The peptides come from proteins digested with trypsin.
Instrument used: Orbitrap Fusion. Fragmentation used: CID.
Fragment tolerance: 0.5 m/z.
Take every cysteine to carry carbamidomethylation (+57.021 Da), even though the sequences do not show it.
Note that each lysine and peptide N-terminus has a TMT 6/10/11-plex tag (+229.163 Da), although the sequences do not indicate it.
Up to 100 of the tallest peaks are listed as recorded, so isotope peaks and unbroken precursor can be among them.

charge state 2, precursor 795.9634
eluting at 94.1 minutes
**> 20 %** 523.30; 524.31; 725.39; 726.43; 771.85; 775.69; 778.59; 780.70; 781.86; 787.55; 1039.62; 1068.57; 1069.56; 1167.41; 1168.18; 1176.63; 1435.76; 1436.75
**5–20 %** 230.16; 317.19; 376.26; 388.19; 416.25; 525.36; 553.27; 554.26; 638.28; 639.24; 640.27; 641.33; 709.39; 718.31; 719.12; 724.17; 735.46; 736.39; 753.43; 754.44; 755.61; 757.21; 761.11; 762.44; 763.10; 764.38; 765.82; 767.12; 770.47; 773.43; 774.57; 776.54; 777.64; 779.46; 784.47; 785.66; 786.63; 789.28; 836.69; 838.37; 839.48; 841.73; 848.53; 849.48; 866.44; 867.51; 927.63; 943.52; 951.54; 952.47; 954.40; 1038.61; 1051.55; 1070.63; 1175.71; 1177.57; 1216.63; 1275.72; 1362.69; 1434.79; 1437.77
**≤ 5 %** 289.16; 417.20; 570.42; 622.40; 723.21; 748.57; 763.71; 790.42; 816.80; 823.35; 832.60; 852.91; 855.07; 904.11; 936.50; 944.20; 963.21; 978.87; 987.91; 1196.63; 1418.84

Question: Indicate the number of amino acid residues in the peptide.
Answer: 10 residues long.

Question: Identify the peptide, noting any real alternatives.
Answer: {"SVHSLISDFK": "99%"}

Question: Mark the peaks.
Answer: y1 at 376.26 | y2 at 523.30 | y3 at 638.28 | y4 at 725.39 | y5 at 838.37 | y6 at 951.54 | y7 at 1038.61 | y8 at 1175.71 | b1 at 317.19 | b2 at 416.25 | b3 at 553.27 | b4 at 640.27 | b5 at 753.43 | b6 at 866.44 | b8 at 1068.57 | b4-18 at 622.40 | b5-18 at 735.46 | b6-18 at 848.53 | a1 at 289.16 | a2 at 388.19 | b2 M+1 at 417.20 | y2 M+1 at 524.31

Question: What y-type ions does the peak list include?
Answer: y1, y2, y3, y4, y5, y6, y7 and y8.